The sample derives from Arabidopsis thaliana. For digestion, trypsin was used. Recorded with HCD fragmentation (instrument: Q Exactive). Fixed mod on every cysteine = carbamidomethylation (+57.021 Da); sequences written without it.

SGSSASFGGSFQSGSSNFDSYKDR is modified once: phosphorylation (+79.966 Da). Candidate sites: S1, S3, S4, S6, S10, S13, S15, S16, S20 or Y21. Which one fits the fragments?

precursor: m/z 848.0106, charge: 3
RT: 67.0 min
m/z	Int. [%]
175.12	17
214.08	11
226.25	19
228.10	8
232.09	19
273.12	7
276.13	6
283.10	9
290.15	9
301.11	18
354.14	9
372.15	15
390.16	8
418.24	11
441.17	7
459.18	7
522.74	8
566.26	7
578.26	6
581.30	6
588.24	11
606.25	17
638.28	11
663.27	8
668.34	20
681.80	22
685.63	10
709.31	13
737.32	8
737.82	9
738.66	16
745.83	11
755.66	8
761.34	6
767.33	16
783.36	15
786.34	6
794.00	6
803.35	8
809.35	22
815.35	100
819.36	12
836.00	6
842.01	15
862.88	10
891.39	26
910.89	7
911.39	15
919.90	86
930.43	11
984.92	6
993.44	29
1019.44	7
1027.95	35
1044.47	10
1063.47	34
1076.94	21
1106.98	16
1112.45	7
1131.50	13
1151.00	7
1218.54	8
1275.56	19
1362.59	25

There is a fit between b5 at 390.16, y19 2+ at 1076.94 and y20 2+ at 1112.45 and S6, and none between b5 at 390.16, y19 2+ at 1076.94 and y20 2+ at 1112.45 and S4. S6 accounts for b3 at 232.09, b5 at 390.16 and y19 2+ at 1076.94, which S3 cannot do. When tested against y16 2+ at 891.39, y17 2+ at 919.90 and y18 2+ at 993.44, the placement at S6 holds and the placement at S10 does not. The modification is on S6: SGSSAS[Phospho]FGGSFQSGSSNFDSYKDR.

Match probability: 99%
Fragment assignments:
y1: 175.12
b3-H2O: 214.08
b3: 232.09
y2-NH3: 273.12
internal FQ: 276.13
y2: 290.15
b4-H2O: 301.11
b5-H2O: 372.15
b5: 390.16
y3: 418.24
b6-H3PO4: 459.18
y8 2+: 522.74
y9 2+: 566.26
y4: 581.30
b7-H3PO4: 606.25
y11 2+: 638.28
b8-H3PO4: 663.27
y5: 668.34
y12 2+: 681.80
y13-NH3 2+: 737.32
y13-NH3 2+ isotope: 737.82
y13 2+: 745.83
y6: 783.36
prec-H3PO4 3+: 815.35
y14 2+: 819.36
prec-H2O 3+: 842.01
y15 2+: 862.88
y16 2+: 891.39
y17-H2O 2+: 910.89
y17-NH3 2+: 911.39
y17 2+: 919.90
y7: 930.43
y18-NH3 2+: 984.92
y18 2+: 993.44
y19-H3PO4 2+: 1027.95
y8: 1044.47
y20-H3PO4 2+: 1063.47
y19 2+: 1076.94
y21-H3PO4 2+: 1106.98
y20 2+: 1112.45
y9: 1131.50
y10: 1218.54
y11: 1275.56
y12: 1362.59